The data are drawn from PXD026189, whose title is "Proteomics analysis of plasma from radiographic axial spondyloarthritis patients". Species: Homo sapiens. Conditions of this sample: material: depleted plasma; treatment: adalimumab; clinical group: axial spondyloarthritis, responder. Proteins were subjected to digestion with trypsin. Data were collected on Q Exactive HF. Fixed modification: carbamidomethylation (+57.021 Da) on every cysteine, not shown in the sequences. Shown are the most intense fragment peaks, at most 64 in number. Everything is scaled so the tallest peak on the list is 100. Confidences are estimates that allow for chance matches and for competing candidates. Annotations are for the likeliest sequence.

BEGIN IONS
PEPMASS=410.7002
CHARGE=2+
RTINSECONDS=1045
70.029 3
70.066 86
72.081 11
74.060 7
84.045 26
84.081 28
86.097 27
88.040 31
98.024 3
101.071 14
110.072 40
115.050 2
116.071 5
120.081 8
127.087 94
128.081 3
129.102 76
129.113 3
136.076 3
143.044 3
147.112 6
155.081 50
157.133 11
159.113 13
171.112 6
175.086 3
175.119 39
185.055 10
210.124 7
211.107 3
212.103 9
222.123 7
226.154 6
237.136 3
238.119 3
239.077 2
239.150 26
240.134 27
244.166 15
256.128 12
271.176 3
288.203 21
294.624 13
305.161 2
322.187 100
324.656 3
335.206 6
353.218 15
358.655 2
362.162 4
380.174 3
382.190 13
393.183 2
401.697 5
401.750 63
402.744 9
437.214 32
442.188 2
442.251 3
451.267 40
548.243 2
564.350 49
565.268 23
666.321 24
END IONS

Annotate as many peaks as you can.
y1 175.119
y2 322.187
y3 437.214
y4 565.268
y5 666.321
y6^2 382.190
b2 155.081
b3 256.128
y2-NH3 305.161
y4-NH3 548.243
y5-H2O^2 324.656
b3-H2O 238.119
a2 127.087
precursor-H2O^2 401.697
imm P 70.066
imm T 74.060
imm Q-NH3 84.045
imm D 88.040
imm Q 101.071
imm F 120.081
imm R 129.113

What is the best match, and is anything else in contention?
GPTQDFR, high